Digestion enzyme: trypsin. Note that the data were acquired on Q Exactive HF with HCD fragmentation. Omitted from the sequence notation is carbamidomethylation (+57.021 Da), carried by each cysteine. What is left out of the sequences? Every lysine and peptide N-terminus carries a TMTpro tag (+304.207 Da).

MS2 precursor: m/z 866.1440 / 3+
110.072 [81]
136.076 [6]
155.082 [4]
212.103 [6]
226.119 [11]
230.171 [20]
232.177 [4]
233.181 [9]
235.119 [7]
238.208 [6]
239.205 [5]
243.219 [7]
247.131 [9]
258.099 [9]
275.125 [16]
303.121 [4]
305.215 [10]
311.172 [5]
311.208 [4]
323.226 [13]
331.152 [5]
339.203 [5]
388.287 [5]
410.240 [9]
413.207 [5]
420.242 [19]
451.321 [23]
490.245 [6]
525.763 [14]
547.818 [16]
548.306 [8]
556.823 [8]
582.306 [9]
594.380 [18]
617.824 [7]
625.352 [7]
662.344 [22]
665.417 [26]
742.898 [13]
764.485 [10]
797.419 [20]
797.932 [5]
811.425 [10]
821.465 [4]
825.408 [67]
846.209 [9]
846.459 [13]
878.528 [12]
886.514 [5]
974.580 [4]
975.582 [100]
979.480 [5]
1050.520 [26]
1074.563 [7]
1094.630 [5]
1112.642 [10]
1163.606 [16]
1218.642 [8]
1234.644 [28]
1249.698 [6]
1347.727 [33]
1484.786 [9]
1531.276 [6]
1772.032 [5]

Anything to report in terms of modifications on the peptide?
Yes, it is modified: methylation on E17.

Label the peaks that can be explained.
451.321 → y1
594.380 → y2
665.417 → y3
764.485 → y4
878.528 → y5
975.582 → y6
1112.642 → y7
556.823 → y7^2
1249.698 → y8
625.352 → y8^2
1772.032 → y14
886.514 → y14^2
420.242 → b1
548.306 → b2
662.344 → b3
825.408 → b4
979.480 → b6
1050.520 → b7
1163.606 → b8
1234.644 → b9
1347.727 → b10
1484.786 → b11
742.898 → b11^2
811.425 → b12^2
1094.630 → y7-H2O
547.818 → y7-H2O^2
155.082 → int PG
212.103 → int PN
226.119 → int PGA
235.119 → int HP
247.131 → int HH-CO
275.125 → int HH
311.172 → int PNV
339.203 → int PGAI
410.240 → int PGAIA
110.072 → Imm-H
136.076 → Imm-Y
305.215 → cleaved tag

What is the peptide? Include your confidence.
{"DQNYPGAIAIHHPNVAE[+14.0157]K": 0.90}

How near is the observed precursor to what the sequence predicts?
theoretical_mz=866.1424; error=+1.8 ppm.

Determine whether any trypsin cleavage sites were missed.
None.

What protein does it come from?
Protease 1 (P15636, Achromobacter lyticus), residues 343 to 360.